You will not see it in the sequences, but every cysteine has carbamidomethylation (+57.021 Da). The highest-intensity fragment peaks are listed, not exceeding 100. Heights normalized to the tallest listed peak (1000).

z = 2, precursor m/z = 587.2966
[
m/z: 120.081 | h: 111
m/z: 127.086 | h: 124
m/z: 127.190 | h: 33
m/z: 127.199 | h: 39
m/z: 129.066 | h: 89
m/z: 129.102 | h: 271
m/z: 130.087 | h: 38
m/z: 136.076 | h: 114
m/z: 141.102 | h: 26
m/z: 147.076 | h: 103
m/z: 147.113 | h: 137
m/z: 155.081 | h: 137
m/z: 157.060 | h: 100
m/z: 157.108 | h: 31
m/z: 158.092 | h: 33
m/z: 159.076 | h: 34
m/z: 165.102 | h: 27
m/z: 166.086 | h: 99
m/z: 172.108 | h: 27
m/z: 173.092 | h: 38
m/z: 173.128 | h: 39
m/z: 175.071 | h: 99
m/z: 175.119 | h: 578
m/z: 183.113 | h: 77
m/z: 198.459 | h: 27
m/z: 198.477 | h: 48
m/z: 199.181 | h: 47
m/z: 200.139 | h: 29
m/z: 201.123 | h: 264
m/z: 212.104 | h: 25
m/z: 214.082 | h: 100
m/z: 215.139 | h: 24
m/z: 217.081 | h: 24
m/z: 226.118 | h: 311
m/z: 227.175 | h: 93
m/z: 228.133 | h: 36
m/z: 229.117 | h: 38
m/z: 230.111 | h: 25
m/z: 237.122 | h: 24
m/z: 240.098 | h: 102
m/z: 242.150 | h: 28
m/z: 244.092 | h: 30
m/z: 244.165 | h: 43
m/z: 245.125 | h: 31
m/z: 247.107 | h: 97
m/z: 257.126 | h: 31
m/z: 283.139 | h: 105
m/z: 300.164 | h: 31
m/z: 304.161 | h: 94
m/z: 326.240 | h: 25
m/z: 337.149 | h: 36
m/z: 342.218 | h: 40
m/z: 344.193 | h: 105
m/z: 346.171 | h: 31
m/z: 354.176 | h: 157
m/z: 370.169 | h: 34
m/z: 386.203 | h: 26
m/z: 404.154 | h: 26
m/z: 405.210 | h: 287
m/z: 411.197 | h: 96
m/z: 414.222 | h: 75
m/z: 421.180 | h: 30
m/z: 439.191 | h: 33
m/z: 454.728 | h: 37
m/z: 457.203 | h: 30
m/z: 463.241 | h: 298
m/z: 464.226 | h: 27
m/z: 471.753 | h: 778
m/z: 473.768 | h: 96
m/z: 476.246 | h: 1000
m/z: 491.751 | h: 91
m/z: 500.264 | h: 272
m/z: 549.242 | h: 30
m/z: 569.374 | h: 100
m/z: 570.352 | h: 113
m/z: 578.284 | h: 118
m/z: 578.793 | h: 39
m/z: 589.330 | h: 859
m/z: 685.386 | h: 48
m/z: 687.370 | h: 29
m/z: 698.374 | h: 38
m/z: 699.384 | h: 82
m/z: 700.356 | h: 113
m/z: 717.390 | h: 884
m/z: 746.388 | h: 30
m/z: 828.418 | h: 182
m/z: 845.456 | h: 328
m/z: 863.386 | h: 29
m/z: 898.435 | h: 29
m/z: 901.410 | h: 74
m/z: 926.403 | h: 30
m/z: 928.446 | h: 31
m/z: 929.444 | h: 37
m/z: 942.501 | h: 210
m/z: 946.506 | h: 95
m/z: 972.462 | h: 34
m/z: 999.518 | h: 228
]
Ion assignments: 175.119 is y1 +R; 304.161 is y2 +E; 405.210 is y3 +T; 476.246 is y4 +A; 589.330 is y5 +I; 717.390 is y6 +Q; 942.501 is y8 +PQ; 471.753 is y8 2+; 999.518 is y9 +G; 500.264 is y9 2+; 175.071 is b2 +SS; 457.203 is b5 +GPQ; 157.108 is y1-H2O; 158.092 is y1-NH3; 699.384 is y6-H2O; 700.356 is y6-NH3; 828.418 is y7-NH3; 414.222 is y7-H2O 2+; 463.241 is y8-NH3 2+; 491.751 is y9-NH3 2+; 157.060 is b2-H2O; 214.082 is b3-H2O; 439.191 is b5-H2O; 147.076 is a2; 127.086 is int GP-CO; 155.081 is int GP; 173.092 is int AT; 226.118 is int PQ; 242.150 is int QI; 257.126 is int QQ; 283.139 is int GPQ; 354.176 is int PQQ; 370.169 is int SGPQ; 411.197 is int GPQQ
Suggested sequence: SSGPQQIATER
Match probability: 0.99
Close rivals: none close
Calculated mass: 1172.5786 Da | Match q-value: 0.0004 | Residues whose order the peaks leave open: P4-Q5

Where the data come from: Protein cleavage by trypsin. For these spectra the fragmentation method was HCD.